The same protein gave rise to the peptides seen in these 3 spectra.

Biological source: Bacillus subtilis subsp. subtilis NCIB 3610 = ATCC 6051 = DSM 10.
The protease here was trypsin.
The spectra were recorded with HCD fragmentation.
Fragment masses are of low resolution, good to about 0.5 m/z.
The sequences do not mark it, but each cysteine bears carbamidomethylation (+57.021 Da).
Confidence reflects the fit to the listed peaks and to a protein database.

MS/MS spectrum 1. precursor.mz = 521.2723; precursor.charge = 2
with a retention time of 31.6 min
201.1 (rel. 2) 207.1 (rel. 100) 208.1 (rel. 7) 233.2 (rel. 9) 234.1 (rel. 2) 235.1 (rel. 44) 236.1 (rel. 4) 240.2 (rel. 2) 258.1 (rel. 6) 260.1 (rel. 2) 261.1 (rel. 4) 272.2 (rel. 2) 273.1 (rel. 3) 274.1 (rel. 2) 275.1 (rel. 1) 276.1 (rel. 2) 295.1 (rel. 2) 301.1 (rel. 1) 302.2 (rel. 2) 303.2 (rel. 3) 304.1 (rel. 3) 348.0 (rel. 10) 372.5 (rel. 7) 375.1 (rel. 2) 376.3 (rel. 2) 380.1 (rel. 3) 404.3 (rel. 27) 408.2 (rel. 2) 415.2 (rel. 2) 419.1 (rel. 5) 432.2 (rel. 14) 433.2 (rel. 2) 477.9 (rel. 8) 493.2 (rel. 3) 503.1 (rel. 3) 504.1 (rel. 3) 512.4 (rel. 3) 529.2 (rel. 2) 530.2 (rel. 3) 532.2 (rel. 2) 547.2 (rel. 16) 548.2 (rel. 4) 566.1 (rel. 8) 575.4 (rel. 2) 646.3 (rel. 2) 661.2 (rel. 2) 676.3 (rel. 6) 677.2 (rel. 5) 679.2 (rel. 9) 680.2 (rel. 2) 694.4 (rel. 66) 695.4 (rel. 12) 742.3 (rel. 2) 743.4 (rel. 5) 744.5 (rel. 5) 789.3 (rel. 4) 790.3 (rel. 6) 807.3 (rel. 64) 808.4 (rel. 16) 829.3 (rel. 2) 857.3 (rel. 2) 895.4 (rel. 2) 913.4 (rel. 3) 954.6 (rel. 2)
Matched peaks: a2 (207.1), b2 (235.1), y2-H2O (258.1), y2 (276.1), b3 or y5(2+) (348.0), y6(2+) (404.3), y3 (432.2), y3+i (433.2), y7(2+) (477.9), precursor-H2O(2+) (512.4), y4-NH3 (530.2), y4 (547.2), y4+i (548.2), y5-H2O (676.3), y5 (694.4), y5+i (695.4), y6-H2O (789.3), y6-NH3 (790.3), y6 (807.3), y6+i (808.4)
Leading candidate: SFLFDREK
Confidence: very high

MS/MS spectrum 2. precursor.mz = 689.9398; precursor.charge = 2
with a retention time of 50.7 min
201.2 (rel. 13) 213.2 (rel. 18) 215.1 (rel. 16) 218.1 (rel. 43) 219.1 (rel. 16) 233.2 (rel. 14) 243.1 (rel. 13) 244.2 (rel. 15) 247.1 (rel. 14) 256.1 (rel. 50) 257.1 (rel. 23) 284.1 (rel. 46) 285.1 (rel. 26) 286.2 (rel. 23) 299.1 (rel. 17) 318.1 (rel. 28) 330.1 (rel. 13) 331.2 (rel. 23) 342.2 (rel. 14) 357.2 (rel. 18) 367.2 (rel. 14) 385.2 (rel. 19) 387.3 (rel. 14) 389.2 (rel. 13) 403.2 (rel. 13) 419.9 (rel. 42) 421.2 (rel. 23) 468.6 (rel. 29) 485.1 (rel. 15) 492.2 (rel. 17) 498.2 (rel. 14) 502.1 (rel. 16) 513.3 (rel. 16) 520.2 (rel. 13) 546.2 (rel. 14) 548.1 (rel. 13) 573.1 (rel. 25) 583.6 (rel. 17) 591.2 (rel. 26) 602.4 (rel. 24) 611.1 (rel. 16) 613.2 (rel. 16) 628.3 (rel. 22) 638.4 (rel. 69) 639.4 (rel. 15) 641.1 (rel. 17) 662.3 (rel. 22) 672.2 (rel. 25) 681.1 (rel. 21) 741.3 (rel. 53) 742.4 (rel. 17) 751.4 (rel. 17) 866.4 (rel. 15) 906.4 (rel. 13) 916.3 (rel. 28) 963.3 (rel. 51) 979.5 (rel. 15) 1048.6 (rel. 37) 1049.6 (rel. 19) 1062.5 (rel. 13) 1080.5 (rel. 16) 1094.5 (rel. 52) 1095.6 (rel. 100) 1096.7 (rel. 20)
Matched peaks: y2 (218.1), b3 (299.1), y3 (331.2), b8(2+) (419.9), b5 (513.3), b6 (628.3), y6 (638.4), y6+i (639.4), precursor-H2O(2+) (681.1), b7 (741.3), b7+i (742.4), y7 (751.4), y8 (866.4), y9 (979.5), b10 (1048.6), b10+i (1049.6), y10 (1080.5)
Leading candidate: KGITLDLPPIIAK
Confidence: very high

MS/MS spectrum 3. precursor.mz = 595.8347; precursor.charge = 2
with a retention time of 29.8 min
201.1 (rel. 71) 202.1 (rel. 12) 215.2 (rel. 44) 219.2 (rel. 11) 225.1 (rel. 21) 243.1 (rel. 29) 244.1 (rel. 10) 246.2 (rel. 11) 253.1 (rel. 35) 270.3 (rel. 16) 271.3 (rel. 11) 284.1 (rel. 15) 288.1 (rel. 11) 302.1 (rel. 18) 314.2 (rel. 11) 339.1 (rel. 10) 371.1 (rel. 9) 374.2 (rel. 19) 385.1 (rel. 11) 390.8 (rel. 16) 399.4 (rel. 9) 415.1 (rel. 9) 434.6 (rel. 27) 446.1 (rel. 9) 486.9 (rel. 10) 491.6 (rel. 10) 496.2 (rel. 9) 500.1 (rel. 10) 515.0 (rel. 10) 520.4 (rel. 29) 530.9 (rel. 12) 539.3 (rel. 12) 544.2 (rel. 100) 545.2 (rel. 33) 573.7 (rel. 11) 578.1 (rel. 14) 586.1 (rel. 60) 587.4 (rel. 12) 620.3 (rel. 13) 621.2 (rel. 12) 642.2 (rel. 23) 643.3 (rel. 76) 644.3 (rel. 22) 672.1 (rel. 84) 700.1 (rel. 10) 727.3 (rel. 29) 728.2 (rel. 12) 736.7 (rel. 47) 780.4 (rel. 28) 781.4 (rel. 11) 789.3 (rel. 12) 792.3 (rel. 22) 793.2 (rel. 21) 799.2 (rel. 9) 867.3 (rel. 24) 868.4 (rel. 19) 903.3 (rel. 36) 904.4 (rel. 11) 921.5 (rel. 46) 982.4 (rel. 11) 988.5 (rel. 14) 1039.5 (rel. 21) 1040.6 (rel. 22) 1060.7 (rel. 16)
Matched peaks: b2-NH3 (253.1), y2 (288.1), a3 (371.1), b4 (500.1), y9(2+) (539.3), y5 (620.3), b6 (642.2), b7 (789.3), y7 (792.3), b8 (903.3), b8+i (904.4), y8 (921.5)
Leading candidate: IRETAAFNLR
Confidence: very high

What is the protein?
UPF0354 protein YtpQ (ytpQ, O34496).

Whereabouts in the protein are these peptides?
SFLFDREK (22-29), KGITLDLPPIIAK (41-53), IRETAAFNLR (148-157).

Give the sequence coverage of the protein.
Sequence coverage is 12% (31 of 269 residues).